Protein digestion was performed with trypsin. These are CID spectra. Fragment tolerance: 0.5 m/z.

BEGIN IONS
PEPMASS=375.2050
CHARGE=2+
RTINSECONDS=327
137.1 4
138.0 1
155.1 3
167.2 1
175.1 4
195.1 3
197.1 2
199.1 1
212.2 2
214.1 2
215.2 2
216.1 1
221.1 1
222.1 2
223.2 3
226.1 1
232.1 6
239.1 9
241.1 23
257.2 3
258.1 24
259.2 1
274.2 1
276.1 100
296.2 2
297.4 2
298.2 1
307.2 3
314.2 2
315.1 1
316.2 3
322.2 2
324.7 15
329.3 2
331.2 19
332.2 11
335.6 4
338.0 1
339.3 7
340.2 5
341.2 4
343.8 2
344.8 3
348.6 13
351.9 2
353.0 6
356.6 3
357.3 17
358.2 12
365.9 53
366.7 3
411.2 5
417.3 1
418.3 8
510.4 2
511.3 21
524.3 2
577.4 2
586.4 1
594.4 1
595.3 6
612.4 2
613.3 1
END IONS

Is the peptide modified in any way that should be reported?
Yes: a heavy SILAC label on K7.

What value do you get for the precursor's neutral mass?
748.395 Da, which is the difference m/z − 1.00728 multiplied by 2.

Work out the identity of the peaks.
- 155.1: y1
- 339.3: y3
- 511.3: y5
- 324.7: y6^2+
- 239.1: b2
- 411.2: b4
- 595.3: b6
- 137.1: y1-18
- 365.9: prec-18^2+

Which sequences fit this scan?
THGDIAK[Label:13C(6)15N(2)]
ID confidence: 0.99
Could also be: none in contention

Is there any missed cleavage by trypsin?
It has none.

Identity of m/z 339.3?
m/z 339.3 = y3; the last 3 residues (IAK), charge 1+.